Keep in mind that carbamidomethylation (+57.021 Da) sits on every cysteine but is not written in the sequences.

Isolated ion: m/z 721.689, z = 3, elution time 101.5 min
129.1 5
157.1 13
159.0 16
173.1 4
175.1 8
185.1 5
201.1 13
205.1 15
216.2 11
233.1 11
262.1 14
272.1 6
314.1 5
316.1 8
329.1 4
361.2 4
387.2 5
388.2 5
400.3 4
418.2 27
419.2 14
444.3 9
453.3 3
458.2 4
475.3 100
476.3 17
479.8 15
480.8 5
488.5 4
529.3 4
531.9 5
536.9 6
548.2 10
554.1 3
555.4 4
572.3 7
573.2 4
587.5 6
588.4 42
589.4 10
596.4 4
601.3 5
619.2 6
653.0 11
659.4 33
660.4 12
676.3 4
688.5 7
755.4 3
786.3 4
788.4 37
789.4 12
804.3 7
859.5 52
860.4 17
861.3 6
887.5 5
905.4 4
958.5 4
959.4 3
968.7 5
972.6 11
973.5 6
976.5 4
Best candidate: TMWEAGQTASQIAEALGGVSR
Confidence: 0.99
Other possibilities: none
PTMs: none; Formula: C91H147N27O32S; Monoisotopic mass: 2162.0426 Da; Backbone bonds with an ion: 17 of 20; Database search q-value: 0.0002; Precursor neutral mass: 2162.045 Da; Stretches of unproven order: T1-M2, W3-E4, S10-Q11
Peak annotations:
y1-H2O 157.1
imm(W) 159.0
y1 175.1
a2 205.1
b2 233.1
y2 262.1
y3 361.2
y4-H2O 400.3
y4 418.2
y5 475.3
y5 13C 476.3
b4 548.2
y6 588.4
y6 13C 589.4
b11 2+ 596.4
b5-H2O 601.3
b5 619.2
b12 2+ 653.0
y7 659.4
y7 13C 660.4
b6 676.3
b13 2+ 688.5
b7-H2O 786.3
y8 788.4
y8 13C 789.4
b7 804.3
y9 859.5
y9 13C 860.4
b8-H2O 887.5
b8 905.4
b9-H2O 958.5
y10 972.6
y10 13C 973.5
b9 976.5

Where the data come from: Species listed for the study: Rhizobium sp. Leaf68 and Sphingomonas sp. Leaf257. The peptides come from proteins digested with trypsin. These are HCD spectra acquired on Orbitrap Fusion. Fragment masses are of low resolution, good to about 0.5 m/z.